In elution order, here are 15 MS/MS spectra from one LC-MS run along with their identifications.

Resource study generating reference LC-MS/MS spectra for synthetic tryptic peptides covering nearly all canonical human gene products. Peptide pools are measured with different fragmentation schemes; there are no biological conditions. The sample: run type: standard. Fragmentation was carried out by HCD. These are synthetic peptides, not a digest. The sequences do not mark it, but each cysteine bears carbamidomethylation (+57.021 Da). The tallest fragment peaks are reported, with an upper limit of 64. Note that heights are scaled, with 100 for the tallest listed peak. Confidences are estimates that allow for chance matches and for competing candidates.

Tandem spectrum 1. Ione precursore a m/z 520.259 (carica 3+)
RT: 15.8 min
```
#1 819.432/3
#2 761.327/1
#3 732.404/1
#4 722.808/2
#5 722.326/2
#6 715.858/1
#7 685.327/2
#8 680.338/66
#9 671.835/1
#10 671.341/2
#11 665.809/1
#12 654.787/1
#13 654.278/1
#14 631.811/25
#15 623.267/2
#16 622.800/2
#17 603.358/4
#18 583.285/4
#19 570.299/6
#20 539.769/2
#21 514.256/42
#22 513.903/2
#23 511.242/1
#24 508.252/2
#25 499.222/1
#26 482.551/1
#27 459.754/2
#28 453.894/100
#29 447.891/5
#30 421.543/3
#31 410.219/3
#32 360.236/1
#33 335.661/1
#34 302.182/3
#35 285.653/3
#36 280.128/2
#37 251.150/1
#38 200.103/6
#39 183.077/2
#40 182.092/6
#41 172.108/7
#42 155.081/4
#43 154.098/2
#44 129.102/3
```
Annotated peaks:
360.24 → y3
603.36 → y6
302.18 → y6 2+
732.40 → y7
819.43 → y8
410.22 → y8 2+
459.75 → y9 2+
539.77 → y10 2+
583.29 → y11 2+
631.81 → y12 2+
421.54 → y12 3+
680.34 → y13 2+
453.89 → y13 3+
715.86 → y14 2+
200.10 → b2
622.80 → y12-H2O 2+
182.09 → b2-H2O
183.08 → b2-NH3
280.13 → b3-NH3
722.33 → b7-H2O
172.11 → a2
514.26 → prec-H2O 3+
Top hit: QAPPSCVSEGSVKGR - 0.99
Share of listed intensity explained: 86%

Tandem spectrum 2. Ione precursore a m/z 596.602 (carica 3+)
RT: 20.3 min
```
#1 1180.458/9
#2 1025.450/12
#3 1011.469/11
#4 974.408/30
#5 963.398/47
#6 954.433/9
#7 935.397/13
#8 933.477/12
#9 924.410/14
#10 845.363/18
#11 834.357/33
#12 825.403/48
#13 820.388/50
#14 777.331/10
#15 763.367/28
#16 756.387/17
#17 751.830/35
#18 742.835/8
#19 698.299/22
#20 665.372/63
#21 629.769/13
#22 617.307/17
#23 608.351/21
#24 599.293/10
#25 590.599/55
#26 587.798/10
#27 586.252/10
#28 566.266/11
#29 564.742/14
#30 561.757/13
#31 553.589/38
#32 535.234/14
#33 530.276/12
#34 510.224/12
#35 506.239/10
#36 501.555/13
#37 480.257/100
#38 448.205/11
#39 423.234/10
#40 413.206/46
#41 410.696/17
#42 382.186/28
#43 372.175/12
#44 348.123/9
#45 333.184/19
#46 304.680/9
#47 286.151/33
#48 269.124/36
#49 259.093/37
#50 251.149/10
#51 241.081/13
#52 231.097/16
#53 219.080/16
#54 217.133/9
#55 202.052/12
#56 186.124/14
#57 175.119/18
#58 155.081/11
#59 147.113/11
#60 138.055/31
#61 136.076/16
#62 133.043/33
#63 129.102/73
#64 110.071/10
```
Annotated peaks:
175.12 → y1
423.23 → y3
480.26 → y4
608.35 → y5
304.68 → y5 2+
665.37 → y6
825.40 → y7
413.21 → y7 2+
1011.47 → y9
506.24 → y9 2+
586.25 → y10 2+
629.77 → y11 2+
751.83 → y13 2+
501.56 → y13 3+
553.59 → y14 3+
286.15 → b2
530.28 → b4
617.31 → b5
777.33 → b6
834.36 → b7
963.40 → b8
1180.46 → b10
269.12 → b2-NH3
599.29 → b5-H2O
590.60 → prec-H2O 3+
186.12 → GK internal
133.04 → immonium C(cam)
Top hit: ERPFSCGECGKGFTR - 0.99
Share of listed intensity explained: 53%

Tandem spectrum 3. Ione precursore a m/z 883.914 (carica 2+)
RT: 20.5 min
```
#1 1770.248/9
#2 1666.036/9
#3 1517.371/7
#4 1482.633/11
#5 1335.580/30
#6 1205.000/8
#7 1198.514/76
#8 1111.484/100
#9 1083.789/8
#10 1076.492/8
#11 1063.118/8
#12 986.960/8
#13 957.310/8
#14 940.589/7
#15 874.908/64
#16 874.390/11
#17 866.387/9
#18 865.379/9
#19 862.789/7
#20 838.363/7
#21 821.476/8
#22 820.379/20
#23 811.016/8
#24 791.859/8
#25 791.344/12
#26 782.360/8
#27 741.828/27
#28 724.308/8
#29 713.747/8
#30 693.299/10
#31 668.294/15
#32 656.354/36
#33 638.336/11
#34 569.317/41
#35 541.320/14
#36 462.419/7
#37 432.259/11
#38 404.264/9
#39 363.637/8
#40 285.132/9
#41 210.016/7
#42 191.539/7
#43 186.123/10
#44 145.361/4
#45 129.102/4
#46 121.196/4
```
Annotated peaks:
693.30 → y5
1111.48 → y9
1198.51 → y10
1335.58 → y11
668.29 → y11 2+
1482.63 → y12
741.83 → y12 2+
791.34 → y13 2+
186.12 → b2
432.26 → b4
569.32 → b5
656.35 → b6
782.36 → y13-H2O 2+
638.34 → b6-H2O
404.26 → a4
874.91 → prec-H2O 2+
Top hit: GKVFHSPSSFQTCER - 0.90
Share of listed intensity explained: 65%

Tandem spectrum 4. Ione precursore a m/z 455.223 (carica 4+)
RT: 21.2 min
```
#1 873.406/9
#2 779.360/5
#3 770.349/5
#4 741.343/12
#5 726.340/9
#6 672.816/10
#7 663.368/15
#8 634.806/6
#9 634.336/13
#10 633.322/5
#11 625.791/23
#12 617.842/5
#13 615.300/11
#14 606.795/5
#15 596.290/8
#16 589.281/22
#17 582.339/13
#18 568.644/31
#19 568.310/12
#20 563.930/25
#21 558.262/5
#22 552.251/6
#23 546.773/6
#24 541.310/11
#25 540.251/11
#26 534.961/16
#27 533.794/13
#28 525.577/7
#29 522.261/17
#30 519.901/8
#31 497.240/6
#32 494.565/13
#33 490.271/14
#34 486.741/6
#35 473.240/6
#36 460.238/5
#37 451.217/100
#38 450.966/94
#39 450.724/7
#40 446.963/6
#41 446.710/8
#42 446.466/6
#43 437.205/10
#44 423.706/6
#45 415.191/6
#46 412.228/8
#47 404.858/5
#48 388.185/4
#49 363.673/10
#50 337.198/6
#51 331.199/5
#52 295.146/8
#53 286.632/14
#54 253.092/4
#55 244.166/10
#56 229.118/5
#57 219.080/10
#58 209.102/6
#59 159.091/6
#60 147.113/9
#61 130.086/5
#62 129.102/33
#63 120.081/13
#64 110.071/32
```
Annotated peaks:
147.11 → y1
244.17 → y2
331.20 → y3
460.24 → y4
726.34 → y6
363.67 → y6 2+
873.41 → y7
437.21 → y7 2+
486.74 → y8 2+
522.26 → y9 2+
672.82 → y11 2+
741.34 → y12 2+
494.57 → y12 3+
540.25 → y13 3+
563.93 → y14 3+
337.20 → b3
589.28 → b5
295.15 → b5 2+
388.19 → b6 2+
423.71 → b7 2+
473.24 → b8 2+
546.77 → b9 2+
615.30 → b10 2+
525.58 → b13 3+
129.10 → y1-H2O
130.09 → y1-NH3
229.12 → b4-NH3 2+
286.63 → b5-NH3 2+
415.19 → b7-NH3 2+
606.80 → b10-NH3 2+
450.72 → prec-H2O 4+
450.97 → prec-NH3 4+
209.10 → AH internal
253.09 → HD internal
110.07 → immonium H
120.08 → immonium F
159.09 → immonium W
451.22 → prec-NH3 4+ iso1
Top hit: KAHHDWAVFHEESPK - 0.99
Share of listed intensity explained: 69%

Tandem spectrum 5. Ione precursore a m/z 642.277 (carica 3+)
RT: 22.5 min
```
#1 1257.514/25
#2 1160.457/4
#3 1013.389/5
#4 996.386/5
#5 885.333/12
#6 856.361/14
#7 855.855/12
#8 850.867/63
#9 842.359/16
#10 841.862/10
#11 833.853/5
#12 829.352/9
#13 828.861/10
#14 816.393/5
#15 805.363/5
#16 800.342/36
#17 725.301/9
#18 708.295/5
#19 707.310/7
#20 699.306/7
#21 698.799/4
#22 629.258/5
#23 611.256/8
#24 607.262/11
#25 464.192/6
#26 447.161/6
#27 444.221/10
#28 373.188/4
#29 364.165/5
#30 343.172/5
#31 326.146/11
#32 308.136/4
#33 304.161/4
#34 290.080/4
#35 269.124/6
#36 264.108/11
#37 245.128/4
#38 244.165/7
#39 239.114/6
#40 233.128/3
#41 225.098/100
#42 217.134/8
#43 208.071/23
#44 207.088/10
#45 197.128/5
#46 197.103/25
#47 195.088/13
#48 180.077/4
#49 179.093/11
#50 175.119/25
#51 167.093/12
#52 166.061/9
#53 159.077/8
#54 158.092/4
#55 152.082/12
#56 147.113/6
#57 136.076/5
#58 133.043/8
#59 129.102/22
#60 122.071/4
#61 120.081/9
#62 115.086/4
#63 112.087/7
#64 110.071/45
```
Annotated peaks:
175.12 → y1
304.16 → y2
464.19 → y3
611.26 → y4
725.30 → y5
885.33 → y6
1013.39 → y7
1160.46 → y8
1257.51 → y9
629.26 → y9 2+
707.31 → y10 2+
800.34 → y12 2+
850.87 → y13 2+
225.10 → b2
326.15 → b3
158.09 → y1-NH3
447.16 → y3-NH3
698.80 → y10-NH3 2+
841.86 → y13-H2O 2+
842.36 → y13-NH3 2+
207.09 → b2-H2O
308.14 → b3-H2O
197.10 → a2
159.08 → TG internal
217.13 → PF-CO internal
239.11 → HT internal
245.13 → PF internal
290.08 → CE internal
343.17 → GER internal
373.19 → PFQ internal
444.22 → TGER internal
110.07 → immonium H
112.09 → immonium R-NH3
120.08 → immonium F
133.04 → immonium C(cam)
699.31 → y10-NH3 2+ iso1
Top hit: SHTGERPFQCNFCER - 0.99
Share of listed intensity explained: 68%

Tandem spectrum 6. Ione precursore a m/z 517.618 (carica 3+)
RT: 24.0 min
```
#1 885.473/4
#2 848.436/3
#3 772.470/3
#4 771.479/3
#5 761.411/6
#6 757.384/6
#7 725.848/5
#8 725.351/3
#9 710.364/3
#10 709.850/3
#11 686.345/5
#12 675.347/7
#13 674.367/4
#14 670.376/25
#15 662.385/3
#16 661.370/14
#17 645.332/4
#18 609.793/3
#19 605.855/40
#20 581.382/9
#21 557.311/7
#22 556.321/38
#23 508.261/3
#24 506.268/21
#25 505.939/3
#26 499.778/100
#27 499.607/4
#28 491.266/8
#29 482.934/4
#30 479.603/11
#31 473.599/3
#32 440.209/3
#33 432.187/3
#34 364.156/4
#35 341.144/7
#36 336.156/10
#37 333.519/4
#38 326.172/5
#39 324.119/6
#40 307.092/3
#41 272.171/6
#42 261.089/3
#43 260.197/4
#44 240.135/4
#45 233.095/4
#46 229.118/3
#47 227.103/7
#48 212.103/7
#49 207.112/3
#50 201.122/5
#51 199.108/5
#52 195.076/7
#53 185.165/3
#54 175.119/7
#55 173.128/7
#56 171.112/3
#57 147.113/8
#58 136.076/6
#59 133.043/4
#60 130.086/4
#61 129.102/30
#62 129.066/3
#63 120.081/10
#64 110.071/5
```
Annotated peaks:
175.12 → y1
499.78 → y10 2+
556.32 → y11 2+
605.86 → y12 2+
670.38 → y13 2+
479.60 → y14 3+
212.10 → b2
341.14 → b3
440.21 → b4
491.27 → y10-NH3 2+
661.37 → y13-H2O 2+
195.08 → b2-NH3
324.12 → b3-NH3
129.07 → AG internal
171.11 → PT-CO internal
199.11 → PT internal
201.12 → EV-CO internal
227.10 → PE internal
229.12 → EV internal
326.17 → PEV internal
Top hit: NPEVIPTAAARAGQR - 0.90
Share of listed intensity explained: 56%

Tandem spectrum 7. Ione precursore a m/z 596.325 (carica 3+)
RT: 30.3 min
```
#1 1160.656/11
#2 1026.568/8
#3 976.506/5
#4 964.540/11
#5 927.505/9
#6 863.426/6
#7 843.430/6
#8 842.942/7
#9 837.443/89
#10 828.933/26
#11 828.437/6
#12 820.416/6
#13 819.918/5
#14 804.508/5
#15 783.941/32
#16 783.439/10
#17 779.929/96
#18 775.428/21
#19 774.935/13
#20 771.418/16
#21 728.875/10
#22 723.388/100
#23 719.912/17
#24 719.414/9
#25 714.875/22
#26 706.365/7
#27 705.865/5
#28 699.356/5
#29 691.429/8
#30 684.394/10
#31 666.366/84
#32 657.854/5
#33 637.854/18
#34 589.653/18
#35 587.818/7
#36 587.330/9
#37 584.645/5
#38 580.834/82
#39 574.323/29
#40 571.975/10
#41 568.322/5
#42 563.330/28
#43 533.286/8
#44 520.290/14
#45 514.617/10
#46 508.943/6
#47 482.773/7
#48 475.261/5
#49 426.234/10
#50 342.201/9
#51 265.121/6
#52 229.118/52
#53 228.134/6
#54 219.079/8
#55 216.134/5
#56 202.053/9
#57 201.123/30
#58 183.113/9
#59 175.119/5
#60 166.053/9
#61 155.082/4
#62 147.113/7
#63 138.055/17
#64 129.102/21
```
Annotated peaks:
175.12 → y1
563.33 → y4
691.43 → y5
804.51 → y6
964.54 → y7
482.77 → y7 2+
1160.66 → y9
580.83 → y9 2+
637.85 → y10 2+
666.37 → y11 2+
723.39 → y12 2+
779.93 → y13 2+
520.29 → y13 3+
837.44 → y14 2+
229.12 → b2
342.20 → b3
657.85 → y11-NH3 2+
714.88 → y12-NH3 2+
771.42 → y13-NH3 2+
828.44 → y14-H2O 2+
828.93 → y14-NH3 2+
201.12 → a2
228.13 → LN internal
Top hit: IDLNGNPVCLKPKYR - 0.99
Share of listed intensity explained: 64%

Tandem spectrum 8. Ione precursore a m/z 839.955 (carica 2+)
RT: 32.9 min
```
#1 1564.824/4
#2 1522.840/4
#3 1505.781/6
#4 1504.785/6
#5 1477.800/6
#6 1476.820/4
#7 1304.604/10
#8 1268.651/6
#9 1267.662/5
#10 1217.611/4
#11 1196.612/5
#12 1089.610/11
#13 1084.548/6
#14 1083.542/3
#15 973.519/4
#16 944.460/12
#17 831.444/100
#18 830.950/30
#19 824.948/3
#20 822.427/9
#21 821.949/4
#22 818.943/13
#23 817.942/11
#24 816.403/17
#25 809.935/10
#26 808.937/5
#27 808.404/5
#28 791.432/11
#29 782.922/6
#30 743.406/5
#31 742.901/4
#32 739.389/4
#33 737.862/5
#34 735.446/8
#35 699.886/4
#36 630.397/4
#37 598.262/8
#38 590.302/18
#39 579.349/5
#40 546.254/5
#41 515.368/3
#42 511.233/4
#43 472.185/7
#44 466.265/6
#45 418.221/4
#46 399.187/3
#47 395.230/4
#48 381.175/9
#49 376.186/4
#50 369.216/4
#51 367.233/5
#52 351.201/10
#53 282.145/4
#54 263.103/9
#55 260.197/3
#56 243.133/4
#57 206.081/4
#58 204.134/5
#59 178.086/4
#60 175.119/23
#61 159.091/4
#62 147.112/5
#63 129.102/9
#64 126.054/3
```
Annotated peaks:
175.12 → y1
418.22 → y3
590.30 → y5
816.40 → y7
944.46 → y8
742.90 → y13 2+
791.43 → y14 2+
282.15 → b3
395.23 → b4
466.27 → b5
579.35 → b6
735.45 → b7
1089.61 → b10
1504.79 → b14
1083.54 → y9-NH3
1196.61 → y10-NH3
1267.66 → y11-NH3
1564.82 → y14-NH3
782.92 → y14-NH3 2+
367.23 → a4
830.95 → prec-H2O 2+
831.44 → prec-NH3 2+
399.19 → PEAT internal
159.09 → immonium W
743.41 → y13 2+ iso1
1505.78 → b14 iso1
Top hit: PPSIALRQPEATGWR - 0.99
Share of listed intensity explained: 58%

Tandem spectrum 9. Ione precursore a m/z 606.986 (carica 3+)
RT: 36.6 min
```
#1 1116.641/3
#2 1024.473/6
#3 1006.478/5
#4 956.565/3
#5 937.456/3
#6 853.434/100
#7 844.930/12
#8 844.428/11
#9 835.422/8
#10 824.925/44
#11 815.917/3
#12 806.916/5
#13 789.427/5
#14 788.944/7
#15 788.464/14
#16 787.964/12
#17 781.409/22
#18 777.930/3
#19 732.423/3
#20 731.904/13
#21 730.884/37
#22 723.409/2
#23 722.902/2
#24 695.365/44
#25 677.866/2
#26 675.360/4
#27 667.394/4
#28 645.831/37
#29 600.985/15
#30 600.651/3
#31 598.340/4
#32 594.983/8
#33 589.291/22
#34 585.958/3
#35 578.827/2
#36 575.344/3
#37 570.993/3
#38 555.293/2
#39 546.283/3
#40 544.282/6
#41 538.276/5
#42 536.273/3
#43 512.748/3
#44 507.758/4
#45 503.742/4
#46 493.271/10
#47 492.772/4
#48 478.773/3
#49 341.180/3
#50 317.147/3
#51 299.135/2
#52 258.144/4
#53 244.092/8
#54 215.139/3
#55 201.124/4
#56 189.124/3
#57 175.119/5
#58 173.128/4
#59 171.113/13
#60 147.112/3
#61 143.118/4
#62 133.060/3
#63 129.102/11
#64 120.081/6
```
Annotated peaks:
175.12 → y1
507.76 → y7 2+
589.29 → y8 2+
645.83 → y9 2+
695.37 → y10 2+
730.88 → y11 2+
781.41 → y12 2+
824.93 → y13 2+
853.43 → y14 2+
171.11 → b2
258.14 → b3
815.92 → y13-H2O 2+
844.43 → y14-H2O 2+
341.18 → b4-H2O
143.12 → a2
600.99 → prec-H2O 3+
317.15 → GSTA internal
844.93 → y14-H2O 2+ iso1
Top hit: IGSTAVLYCLCLRHR - 0.99
Share of listed intensity explained: 63%

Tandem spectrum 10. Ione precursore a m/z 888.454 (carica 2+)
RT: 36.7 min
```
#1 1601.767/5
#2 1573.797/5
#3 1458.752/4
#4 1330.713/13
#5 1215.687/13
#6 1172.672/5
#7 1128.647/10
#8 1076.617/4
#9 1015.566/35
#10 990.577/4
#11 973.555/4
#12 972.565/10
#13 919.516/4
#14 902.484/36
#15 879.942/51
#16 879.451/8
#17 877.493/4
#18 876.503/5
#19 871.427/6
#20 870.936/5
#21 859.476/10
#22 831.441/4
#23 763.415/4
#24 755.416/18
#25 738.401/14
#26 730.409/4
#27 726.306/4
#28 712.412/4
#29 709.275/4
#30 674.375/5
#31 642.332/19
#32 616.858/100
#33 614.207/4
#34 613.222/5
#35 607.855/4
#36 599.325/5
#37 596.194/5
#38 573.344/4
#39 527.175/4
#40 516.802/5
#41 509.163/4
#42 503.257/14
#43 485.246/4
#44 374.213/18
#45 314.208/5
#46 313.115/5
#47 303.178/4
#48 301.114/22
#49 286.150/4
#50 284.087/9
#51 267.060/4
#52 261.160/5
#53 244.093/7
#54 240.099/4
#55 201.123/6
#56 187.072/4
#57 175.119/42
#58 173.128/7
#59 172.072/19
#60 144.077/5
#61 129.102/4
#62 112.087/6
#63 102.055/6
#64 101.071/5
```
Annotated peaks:
175.12 → y1
303.18 → y2
374.21 → y3
503.26 → y4
919.52 → y7
516.80 → y8 2+
573.34 → y9 2+
616.86 → y10 2+
674.38 → y11 2+
738.40 → y12 2+
831.44 → y14 2+
172.07 → b2
301.11 → b3
286.15 → y2-NH3
485.25 → y4-H2O
642.33 → y5-NH3
755.42 → y6-NH3
902.48 → y7-NH3
1015.57 → y8-NH3
1128.65 → y9-NH3
1215.69 → y10-NH3
607.86 → y10-H2O 2+
1330.71 → y11-NH3
284.09 → b3-NH3
527.18 → b5-NH3
613.22 → b6-H2O
614.21 → b6-NH3
726.31 → b7-H2O
144.08 → a2
879.45 → prec-H2O 2+
879.94 → prec-NH3 2+
173.13 → SI-CO internal
187.07 → GE internal
201.12 → SI internal
244.09 → QD internal
261.16 → LF internal
314.21 → SIL internal
101.07 → immonium Q
102.06 → immonium E
112.09 → immonium R-NH3
Top hit: NGEQDSILFIREAQR - 0.99
Share of listed intensity explained: 83%

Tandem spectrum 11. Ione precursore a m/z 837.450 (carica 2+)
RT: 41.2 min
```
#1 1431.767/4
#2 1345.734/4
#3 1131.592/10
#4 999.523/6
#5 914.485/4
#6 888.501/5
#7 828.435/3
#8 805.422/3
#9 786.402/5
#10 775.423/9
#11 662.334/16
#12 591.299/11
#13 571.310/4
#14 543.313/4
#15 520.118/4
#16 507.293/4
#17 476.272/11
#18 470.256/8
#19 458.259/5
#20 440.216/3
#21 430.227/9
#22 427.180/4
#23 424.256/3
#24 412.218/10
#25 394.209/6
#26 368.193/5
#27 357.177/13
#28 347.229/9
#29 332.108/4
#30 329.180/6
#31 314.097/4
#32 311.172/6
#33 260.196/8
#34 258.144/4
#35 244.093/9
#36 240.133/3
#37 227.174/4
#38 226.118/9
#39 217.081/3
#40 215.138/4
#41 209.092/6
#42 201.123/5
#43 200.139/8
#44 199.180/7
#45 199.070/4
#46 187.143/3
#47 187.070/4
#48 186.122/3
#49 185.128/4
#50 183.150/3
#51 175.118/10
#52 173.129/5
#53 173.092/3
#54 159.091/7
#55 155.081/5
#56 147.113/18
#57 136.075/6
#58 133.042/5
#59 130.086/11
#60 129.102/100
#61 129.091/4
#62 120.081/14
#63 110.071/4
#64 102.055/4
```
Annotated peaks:
147.11 → y1
260.20 → y2
347.23 → y3
476.27 → y4
591.30 → y5
662.33 → y6
775.42 → y7
888.50 → y8
1131.59 → y10
1345.73 → y12
329.18 → b3
430.23 → b4
543.31 → b5
786.40 → b7
129.10 → y1-H2O
130.09 → y1-NH3
458.26 → y4-H2O
999.52 → y9-NH3
311.17 → b3-H2O
412.22 → b4-H2O
102.06 → a1
173.09 → a2
828.44 → prec-H2O 2+
314.10 → DES-H2O internal
332.11 → DES internal
357.18 → IDQ internal
Top hit: EAKTIDQLLADESLK - 0.95
Share of listed intensity explained: 60%

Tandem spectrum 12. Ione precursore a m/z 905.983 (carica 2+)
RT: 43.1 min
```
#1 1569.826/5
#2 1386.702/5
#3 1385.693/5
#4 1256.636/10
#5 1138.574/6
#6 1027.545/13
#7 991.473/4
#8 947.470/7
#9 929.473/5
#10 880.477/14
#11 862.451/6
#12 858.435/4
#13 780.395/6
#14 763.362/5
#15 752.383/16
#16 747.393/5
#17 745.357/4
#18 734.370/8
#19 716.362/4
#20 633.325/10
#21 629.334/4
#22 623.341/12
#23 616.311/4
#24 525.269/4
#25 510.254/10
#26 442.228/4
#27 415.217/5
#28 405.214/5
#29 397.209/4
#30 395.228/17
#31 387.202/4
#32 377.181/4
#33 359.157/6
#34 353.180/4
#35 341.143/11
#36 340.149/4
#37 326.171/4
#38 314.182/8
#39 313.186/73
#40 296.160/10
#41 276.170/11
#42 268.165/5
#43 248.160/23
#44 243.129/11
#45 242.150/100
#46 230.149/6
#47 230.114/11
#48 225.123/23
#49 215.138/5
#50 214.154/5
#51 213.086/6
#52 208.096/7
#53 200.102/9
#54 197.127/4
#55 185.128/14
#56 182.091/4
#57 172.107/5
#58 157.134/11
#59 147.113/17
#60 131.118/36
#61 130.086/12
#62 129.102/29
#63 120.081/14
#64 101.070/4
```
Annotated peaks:
147.11 → y1
248.16 → y2
395.23 → y3
510.25 → y4
623.34 → y5
752.38 → y6
880.48 → y7
1027.55 → y8
1385.69 → y11
1569.83 → y13
242.15 → b2
313.19 → b3
129.10 → y1-H2O
130.09 → y1-NH3
230.15 → y2-H2O
734.37 → y6-H2O
1138.57 → y9-NH3
225.12 → b2-NH3
296.16 → b3-NH3
214.15 → a2
157.13 → AL-CO internal
172.11 → QA-CO internal
185.13 → AL internal
200.10 → QA internal
230.11 → TQ internal
276.17 → FK internal
341.14 → ETQ-H2O internal
359.16 → ETQ internal
377.18 → TQF internal
387.20 → FKE-H2O internal
405.21 → FKE internal
415.22 → ALET internal
442.23 → QALE internal
101.07 → immonium Q
120.08 → immonium F
1386.70 → y11 iso1
Top hit: LQALETQFKELDFTK - 0.99
Share of listed intensity explained: 74%

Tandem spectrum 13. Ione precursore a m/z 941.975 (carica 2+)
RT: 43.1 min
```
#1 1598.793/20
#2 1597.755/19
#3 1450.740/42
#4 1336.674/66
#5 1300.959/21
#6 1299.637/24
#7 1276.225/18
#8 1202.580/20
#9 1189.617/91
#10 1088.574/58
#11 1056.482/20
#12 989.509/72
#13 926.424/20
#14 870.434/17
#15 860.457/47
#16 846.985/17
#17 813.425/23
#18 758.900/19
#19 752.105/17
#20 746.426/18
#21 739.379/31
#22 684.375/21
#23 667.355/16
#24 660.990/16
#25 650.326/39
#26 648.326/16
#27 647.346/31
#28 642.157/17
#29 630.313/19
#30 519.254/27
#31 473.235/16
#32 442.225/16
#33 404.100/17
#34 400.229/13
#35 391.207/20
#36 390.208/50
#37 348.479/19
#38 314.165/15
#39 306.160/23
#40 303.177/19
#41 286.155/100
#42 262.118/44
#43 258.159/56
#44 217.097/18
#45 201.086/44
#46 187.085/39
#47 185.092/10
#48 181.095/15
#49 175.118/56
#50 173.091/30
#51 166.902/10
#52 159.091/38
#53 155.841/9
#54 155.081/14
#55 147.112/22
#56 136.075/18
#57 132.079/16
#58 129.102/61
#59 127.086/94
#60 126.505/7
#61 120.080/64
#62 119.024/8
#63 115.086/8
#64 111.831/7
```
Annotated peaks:
175.12 → y1
303.18 → y2
390.21 → y3
519.25 → y4
647.35 → y5
746.43 → y6
860.46 → y7
989.51 → y8
1088.57 → y9
1189.62 → y10
1336.67 → y11
1450.74 → y12
286.16 → b2
630.31 → y5-NH3
258.16 → a2
262.12 → FN internal
473.24 → KESQ internal
120.08 → immonium F
159.09 → immonium W
Top hit: VWFNFTVENVKESQR - 0.99
Share of listed intensity explained: 49%

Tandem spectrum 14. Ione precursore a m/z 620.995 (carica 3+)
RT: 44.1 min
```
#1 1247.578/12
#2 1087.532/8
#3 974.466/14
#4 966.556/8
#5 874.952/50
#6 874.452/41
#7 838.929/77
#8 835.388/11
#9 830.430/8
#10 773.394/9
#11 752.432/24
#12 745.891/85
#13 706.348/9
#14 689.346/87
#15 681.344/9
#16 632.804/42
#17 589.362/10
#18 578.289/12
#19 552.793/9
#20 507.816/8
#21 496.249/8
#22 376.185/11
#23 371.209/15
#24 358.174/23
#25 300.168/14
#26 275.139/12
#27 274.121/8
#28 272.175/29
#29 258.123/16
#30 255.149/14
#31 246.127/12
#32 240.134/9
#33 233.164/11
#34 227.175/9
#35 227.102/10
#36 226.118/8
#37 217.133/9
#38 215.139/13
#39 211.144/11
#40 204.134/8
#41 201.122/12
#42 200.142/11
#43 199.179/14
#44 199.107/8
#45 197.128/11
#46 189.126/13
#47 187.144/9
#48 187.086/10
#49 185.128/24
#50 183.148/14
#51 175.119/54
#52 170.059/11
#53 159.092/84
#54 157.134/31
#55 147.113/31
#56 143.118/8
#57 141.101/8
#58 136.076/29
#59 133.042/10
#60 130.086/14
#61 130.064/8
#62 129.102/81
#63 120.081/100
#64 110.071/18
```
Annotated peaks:
175.12 → y1
578.29 → y5
706.35 → y6
835.39 → y7
496.25 → y8 2+
552.79 → y9 2+
632.80 → y10 2+
689.35 → y11 2+
745.89 → y12 2+
838.93 → y13 2+
874.45 → y14 2+
185.13 → b2
371.21 → b3
974.47 → y8-NH3
1247.58 → y10-NH3
157.13 → a2
199.18 → LL-CO internal
227.18 → LL internal
246.13 → LC-CO internal
258.12 → AW internal
274.12 → LC internal
133.04 → immonium C(cam)
159.09 → immonium W
874.95 → y14 2+ iso1
Top hit: IAWLLCLREQSTSQR - 0.99
Share of listed intensity explained: 53%

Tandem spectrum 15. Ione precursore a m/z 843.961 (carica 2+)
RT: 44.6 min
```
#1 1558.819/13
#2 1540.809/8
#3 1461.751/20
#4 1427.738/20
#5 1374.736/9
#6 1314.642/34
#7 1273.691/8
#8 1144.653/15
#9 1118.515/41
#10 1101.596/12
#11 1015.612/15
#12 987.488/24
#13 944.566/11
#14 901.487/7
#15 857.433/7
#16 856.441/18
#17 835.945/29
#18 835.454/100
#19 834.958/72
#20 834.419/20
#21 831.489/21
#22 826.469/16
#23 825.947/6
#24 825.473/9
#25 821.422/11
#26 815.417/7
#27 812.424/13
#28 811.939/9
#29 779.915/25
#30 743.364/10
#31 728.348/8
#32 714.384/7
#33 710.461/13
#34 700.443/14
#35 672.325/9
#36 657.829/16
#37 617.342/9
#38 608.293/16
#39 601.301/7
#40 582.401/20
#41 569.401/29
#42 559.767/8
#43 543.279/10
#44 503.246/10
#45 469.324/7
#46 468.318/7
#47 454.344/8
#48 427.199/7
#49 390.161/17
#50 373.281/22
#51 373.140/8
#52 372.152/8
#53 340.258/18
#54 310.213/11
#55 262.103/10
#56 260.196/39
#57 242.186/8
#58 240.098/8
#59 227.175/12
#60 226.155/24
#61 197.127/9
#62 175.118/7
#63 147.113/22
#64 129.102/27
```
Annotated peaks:
147.11 → y1
260.20 → y2
373.28 → y3
569.40 → y5
700.44 → y6
831.49 → y7
944.57 → y8
1015.61 → y9
1144.65 → y10
1273.69 → y11
1374.74 → y12
1461.75 → y13
1558.82 → y14
779.92 → y14 2+
226.16 → b2
543.28 → b5
672.33 → b6
743.36 → b7
856.44 → b8
987.49 → b9
1118.52 → b10
559.77 → b10 2+
608.29 → b11 2+
1314.64 → b12
657.83 → b12 2+
1427.74 → b13
1540.81 → b14
129.10 → y1-H2O
242.19 → y2-H2O
834.96 → prec-H2O 2+
835.45 → prec-NH3 2+
197.13 → PV internal
227.18 → IL internal
310.21 → PVI internal
Top hit: KPSTEEAIMMPVILK - 0.99
Share of listed intensity explained: 69%